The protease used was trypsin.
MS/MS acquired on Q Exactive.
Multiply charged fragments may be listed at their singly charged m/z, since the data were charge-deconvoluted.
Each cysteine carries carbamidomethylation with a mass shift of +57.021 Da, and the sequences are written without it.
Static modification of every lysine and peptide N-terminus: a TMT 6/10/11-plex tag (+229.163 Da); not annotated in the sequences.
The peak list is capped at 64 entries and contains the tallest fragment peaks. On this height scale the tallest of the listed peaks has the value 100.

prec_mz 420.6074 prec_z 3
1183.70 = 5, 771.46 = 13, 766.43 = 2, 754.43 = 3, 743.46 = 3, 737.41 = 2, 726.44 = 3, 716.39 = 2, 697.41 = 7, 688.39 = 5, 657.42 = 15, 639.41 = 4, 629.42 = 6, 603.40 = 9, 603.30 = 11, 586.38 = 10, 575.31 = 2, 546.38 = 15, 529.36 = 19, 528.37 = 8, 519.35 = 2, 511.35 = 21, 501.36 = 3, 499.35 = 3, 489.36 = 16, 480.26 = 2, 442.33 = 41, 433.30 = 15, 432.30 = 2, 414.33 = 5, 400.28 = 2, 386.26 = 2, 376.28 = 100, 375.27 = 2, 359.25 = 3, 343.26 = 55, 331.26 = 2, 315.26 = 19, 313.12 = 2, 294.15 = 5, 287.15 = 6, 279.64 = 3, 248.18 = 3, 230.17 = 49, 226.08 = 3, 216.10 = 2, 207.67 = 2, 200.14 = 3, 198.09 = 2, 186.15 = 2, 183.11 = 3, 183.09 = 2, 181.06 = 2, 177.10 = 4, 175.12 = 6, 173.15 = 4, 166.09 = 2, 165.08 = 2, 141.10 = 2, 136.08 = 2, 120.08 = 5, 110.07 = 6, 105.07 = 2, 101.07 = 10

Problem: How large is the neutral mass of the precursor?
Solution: 1258.800 Da, calculated as (m/z − 1.00728) × 3.

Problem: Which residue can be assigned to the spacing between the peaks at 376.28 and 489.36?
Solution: The distance between the peaks is 113.08, which fits the residue mass of leucine or isoleucine (L/I), 113.08.

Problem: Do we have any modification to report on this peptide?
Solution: No modifications to list.

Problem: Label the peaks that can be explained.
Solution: 101.07: Imm-Q | 198.09: internal SQ-H2O | 216.10: internal SQ | 230.17: cleaved tag | 315.26: a1 | 343.26: b1 | 359.25: y1-NH3 | 376.28: y1 | 414.33: a2 | 442.33: b2 | 489.36: y2 | 501.36: a3 | 511.35: b3-H2O | 529.36: b3 | 586.38: y3-NH3 | 603.40: y3 | 629.42: a4 | 639.41: b4-H2O | 657.42: b4 | 743.46: a5 | 754.43: b5-NH3 | 771.46: b5

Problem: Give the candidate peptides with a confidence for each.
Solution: IVSQNIK
Certainty: 0.99

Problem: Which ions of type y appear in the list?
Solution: y1, y2 and y3.

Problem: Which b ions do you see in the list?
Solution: b1, b2, b3, b4 and b5.